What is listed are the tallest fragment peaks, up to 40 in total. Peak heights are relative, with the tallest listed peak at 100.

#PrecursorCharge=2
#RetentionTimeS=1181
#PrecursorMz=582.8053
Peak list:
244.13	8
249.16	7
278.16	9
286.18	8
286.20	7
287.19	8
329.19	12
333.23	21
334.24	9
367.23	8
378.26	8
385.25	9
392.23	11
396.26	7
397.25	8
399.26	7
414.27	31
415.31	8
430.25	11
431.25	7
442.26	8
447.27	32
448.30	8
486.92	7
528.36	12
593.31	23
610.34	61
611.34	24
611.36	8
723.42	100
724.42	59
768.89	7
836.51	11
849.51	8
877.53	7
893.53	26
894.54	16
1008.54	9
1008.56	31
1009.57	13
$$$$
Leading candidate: GVDGLLYNWK 0.99
Theoretical neutral mass: 1163.5975 Da
Precursor mass error: -1.3 ppm
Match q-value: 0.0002
Protein: Protein PET10 (PET10, P36139)
Residues: 96-105
Organism: Saccharomyces cerevisiae
Residues the ladder does not order: G1-V2, W9-K10
Marked peaks:
  333.23 y2
  447.27 y3
  610.34 y4
  723.42 y5
  836.51 y6
  893.53 y7
  1008.56 y8
  329.19 b4
  442.26 b5
  430.25 y3-NH3
  593.31 y4-NH3
  244.13 a3
  414.27 a5
  448.30 y3 iso1
  611.34 y4 iso1
  724.42 y5 iso1
  894.54 y7 iso1
  1009.57 y8 iso1

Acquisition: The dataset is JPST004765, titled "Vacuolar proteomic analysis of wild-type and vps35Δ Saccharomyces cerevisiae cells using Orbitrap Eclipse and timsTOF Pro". Biological source: Saccharomyces cerevisiae. Conditions of this sample: strain: BY4741; material: isolated vacuoles; genotype: wild type; time: stationary phase. Digested with trypsin. Fragment m/z values are accurate only to about 0.5.